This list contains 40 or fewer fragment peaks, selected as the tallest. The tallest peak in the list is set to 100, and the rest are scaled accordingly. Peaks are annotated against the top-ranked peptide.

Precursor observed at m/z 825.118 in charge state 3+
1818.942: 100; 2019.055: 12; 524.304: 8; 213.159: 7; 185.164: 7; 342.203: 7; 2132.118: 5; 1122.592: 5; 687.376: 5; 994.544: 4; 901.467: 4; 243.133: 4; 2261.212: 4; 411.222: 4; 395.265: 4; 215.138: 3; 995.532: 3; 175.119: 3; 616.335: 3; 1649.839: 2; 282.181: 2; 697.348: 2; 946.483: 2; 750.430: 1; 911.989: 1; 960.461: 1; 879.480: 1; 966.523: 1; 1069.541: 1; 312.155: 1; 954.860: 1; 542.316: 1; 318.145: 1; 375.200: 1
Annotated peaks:
| m/z | ion |
|---|---|
| 175.119 | y1 +R |
| 375.200 | y3 +AE |
| 616.335 | y6 +GAI |
| 687.376 | y7 +A |
| 994.544 | y9 +H(+57.02)L |
| 1122.592 | y10 +Q |
| 1818.942 | y17 |
| 966.523 | y18 2+ +I |
| 2019.055 | y19 +S |
| 2132.118 | y20 +L |
| 2261.212 | y21 +E |
| 213.159 | b2 +VL |
| 342.203 | b3 +E |
| 542.316 | b5 +LS |
| 901.467 | y17-NH3 2+ |
| 524.304 | b5-H2O |
| 185.164 | a2 |
| 215.138 | int LE-CO |
| 243.133 | int LE |
| 282.181 | int IPA |
Candidate: VLELSIPASAEQIQH(+57.02)LAGAIAER - moderate
Neutral mass: 2472.332 Da

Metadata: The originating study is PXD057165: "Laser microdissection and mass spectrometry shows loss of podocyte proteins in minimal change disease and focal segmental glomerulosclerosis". Sample: Homo sapiens. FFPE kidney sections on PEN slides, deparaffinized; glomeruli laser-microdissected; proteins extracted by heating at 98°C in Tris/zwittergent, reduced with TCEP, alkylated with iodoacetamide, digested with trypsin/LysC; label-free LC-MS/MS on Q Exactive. Recorded for this sample: material: kidney glomeruli (laser-microdissected, FFPE biopsy); clinical group: membranous nephropathy. Enzymatic digestion was performed using trypsin. The data come from Q Exactive.